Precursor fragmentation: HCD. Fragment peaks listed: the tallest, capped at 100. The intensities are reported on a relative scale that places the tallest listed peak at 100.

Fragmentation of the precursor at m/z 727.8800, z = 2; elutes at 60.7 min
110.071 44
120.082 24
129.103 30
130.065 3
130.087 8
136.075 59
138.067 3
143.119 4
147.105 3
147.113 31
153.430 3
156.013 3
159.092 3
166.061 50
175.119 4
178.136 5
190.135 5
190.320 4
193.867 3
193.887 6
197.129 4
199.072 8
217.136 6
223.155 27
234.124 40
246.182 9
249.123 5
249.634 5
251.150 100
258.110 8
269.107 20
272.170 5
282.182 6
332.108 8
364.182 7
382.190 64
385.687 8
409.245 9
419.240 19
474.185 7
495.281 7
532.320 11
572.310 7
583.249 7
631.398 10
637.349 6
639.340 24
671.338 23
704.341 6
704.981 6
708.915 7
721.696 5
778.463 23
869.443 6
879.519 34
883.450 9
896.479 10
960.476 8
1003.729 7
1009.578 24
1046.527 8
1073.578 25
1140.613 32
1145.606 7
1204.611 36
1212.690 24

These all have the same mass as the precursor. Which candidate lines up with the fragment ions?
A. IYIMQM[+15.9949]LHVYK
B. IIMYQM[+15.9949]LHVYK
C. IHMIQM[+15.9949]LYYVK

Select C (IHMIQM[+15.9949]LYYVK). Match counts for b and y ions: 5 for A, 5 for B and 14 for C.

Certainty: confident
Assigned peaks: 110.071 is H immonium, 129.103 is y1-18, 130.087 is y1-17, 136.075 is Y immonium, 147.113 is y1, 223.155 is a2, 246.182 is y2, 251.150 is b2, 269.107 is internal HM, 364.182 is b3-18, 382.190 is b3, 385.687 is b6^2+, 409.245 is y3, 495.281 is b4, 572.310 is y4, 639.340 is y10-64^2+, 671.338 is y10^2+, 883.450 is b7, 960.476 is y7, 1009.578 is y8-64, 1046.527 is b8, 1073.578 is y8, 1140.613 is y9-64, 1204.611 is y9